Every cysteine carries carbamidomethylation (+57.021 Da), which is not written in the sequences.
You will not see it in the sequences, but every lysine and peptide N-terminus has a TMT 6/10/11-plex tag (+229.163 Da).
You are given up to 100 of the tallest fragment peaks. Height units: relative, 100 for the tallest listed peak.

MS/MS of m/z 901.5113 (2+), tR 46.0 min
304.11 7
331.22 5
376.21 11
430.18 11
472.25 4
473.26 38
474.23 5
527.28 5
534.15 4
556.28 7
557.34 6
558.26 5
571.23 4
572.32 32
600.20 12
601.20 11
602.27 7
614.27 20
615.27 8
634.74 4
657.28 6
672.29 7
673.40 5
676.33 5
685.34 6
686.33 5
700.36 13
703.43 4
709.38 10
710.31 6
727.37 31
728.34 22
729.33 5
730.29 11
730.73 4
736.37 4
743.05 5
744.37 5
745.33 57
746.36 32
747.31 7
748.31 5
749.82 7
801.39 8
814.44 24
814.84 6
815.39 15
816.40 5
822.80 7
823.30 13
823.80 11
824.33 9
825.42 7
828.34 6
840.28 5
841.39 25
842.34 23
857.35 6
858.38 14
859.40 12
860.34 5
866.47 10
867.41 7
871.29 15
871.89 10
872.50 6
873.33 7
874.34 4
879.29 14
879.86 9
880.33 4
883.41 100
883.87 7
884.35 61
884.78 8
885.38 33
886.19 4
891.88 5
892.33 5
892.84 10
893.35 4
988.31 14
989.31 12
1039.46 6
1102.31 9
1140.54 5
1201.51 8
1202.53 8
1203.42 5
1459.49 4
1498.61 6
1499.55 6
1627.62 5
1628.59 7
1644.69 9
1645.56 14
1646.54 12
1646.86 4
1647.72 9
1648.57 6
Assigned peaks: y2+ +ER at 304.11, y4+ +TE at 534.15, y8+ at 988.31, y9+ +N at 1102.31, y10++ +K at 730.29, b2+ +LK at 700.36, b3+ +N at 814.44, b5+ +PQ at 1039.46, b6+ +T at 1140.54, b9+ +QTE at 1498.61, y7-H2O+ at 873.33, a2+ at 672.29, a4+ at 883.41, b9+ 13C at 1499.55
Peptide matches: {"LKNPQTQTEER": "99%"}
Modified residues: only the fixed ones | Molecular formula: C71[13C]8H134N20[15N]2O25 | Calculated mass: 1801.0100 Da | Mass error: -1.1 ppm | Share of listed intensity explained: 19% | Cleavages seen: 7 of 10 | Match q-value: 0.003 | From protein: E3 ubiquitin-protein ligase RNF213 (RNF213, Q63HN8) | Location: 5141-5151 | Neutral mass: 1801.008 Da | Residues the ladder does not order: P4-Q5, T8-E9, E10-R11

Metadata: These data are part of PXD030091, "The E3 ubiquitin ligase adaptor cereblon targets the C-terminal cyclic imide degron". The study's record names Homo sapiens and Bos taurus. Experimental condition: strain: MM.1S; material: cells. For digestion, trypsin was used. Spectra were acquired by CID fragmentation; the instrument was Orbitrap Fusion Lumos. Low-resolution MS/MS; allow 0.5 m/z on fragment masses.